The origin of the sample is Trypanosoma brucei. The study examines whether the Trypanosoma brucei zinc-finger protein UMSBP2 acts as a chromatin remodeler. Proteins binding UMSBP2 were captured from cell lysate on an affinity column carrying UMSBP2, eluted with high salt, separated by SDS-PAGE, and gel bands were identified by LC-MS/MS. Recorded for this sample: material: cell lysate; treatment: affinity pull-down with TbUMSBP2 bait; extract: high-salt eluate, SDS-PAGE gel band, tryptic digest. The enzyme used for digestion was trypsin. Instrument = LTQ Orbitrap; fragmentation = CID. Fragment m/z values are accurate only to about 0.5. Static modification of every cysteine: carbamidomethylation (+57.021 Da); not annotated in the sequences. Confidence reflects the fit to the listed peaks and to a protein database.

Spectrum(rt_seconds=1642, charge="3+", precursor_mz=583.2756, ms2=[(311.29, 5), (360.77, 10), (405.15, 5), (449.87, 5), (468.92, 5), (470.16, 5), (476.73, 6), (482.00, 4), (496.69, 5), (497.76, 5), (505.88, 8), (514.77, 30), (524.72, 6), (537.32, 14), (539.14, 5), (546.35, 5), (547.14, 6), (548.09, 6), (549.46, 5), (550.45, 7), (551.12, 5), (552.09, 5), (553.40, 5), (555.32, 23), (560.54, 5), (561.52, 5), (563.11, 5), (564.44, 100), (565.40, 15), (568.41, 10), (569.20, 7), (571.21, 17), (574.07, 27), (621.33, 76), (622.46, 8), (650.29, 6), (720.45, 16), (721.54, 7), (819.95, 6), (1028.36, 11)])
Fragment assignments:
y5 621.33
y5(2+) 311.29
y6 +V 720.45
y6(2+) 360.77
b11 1028.36
b11(2+) 514.77
b12(2+) +V 564.44
b12-H2O(2+) 555.32
y5 M+1 622.46
y6 M+1 721.54
Matches:
#1 EGM(+15.99)HSGLSGGVVPDSFR (about even)
Measured neutral mass: 1746.805 Da